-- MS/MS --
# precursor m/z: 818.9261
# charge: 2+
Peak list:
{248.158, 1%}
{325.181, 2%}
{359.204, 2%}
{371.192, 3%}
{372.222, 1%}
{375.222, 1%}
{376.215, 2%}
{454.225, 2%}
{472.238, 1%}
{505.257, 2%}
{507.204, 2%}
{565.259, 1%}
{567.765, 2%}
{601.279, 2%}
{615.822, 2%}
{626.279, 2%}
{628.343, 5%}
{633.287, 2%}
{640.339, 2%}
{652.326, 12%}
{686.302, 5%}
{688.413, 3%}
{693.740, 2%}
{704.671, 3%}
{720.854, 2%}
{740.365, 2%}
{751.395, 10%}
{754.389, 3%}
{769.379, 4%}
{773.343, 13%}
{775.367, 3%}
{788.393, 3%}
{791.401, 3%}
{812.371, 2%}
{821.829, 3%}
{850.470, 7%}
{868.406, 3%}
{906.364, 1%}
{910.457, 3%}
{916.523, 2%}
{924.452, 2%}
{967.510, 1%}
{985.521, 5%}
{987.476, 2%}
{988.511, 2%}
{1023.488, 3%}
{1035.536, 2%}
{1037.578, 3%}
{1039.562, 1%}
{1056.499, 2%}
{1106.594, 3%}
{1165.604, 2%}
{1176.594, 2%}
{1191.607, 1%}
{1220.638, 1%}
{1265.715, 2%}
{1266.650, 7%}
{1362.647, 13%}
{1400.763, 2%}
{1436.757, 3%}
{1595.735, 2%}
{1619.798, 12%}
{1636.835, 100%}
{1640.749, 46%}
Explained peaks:
* 248.158 = y2
* 376.215 = y3
* 505.257 = y4
* 652.326 = y5
* 751.395 = y6
* 850.470 = y7
* 1165.604 = y9
* 1266.650 = y10
* 1436.757 = y12
* 754.389 = y13^2
* 371.192 = b4
* 472.238 = b5
* 601.279 = b6
* 985.521 = b9
* 454.225 = b5-H2O
* 769.379 = b7-H2O
* 967.510 = b9-H2O
* 1636.835 = precursor
Top hit: EAGITEK[+58.0055]VVFEQTK
Chance of being right: 75%
Other possibilities: none in contention
Observed mass: 1635.838 Da

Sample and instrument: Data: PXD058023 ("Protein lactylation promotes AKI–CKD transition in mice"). Sample origin: Mus musculus. Sample conditions: material: kidney. Enzyme used for proteolysis: trypsin. Spectra from timsTOF Pro. The peak lists were processed by MaxQuant, which moves fragments of known charge to their 1+ m/z.